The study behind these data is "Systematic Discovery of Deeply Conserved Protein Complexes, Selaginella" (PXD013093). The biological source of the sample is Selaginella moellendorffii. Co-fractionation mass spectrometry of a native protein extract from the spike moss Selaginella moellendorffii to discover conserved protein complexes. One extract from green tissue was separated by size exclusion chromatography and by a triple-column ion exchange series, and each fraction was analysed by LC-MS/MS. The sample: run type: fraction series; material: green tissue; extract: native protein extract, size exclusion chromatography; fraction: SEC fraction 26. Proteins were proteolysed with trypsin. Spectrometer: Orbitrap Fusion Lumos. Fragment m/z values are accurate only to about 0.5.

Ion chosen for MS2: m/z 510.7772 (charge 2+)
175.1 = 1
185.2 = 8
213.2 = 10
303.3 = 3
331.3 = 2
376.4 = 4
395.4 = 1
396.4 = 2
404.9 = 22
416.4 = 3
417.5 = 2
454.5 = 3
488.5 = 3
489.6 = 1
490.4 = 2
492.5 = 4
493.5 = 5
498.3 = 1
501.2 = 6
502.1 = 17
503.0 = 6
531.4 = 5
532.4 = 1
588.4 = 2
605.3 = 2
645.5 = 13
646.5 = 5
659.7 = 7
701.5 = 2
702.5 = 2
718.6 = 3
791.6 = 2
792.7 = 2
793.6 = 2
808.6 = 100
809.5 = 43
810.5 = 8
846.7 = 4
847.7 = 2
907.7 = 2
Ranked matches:
1. LVYNDIQR 99%
Formula: C45H73N13O14 | Calculated monoisotopic mass: 1019.5400 Da | Matched intensity: 82% | Bonds covered: 7 of 7 | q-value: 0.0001 | Residues whose order the peaks leave open: none
Peaks accounted for: 303.3 is y2 | 416.4 is y3 | 531.4 is y4 | 645.5 is y5 | 808.6 is y6 | 404.9 is y6^2 | 907.7 is y7 | 454.5 is y7^2 | 213.2 is b2 | 376.4 is b3 | 490.4 is b4 | 605.3 is b5 | 718.6 is b6 | 846.7 is b7 | 588.4 is b5-NH3 | 701.5 is b6-NH3 | 185.2 is a2 | 502.1 is prec-H2O^2 | 532.4 is y4 13C | 646.5 is y5 13C | 809.5 is y6 13C | 847.7 is b7 13C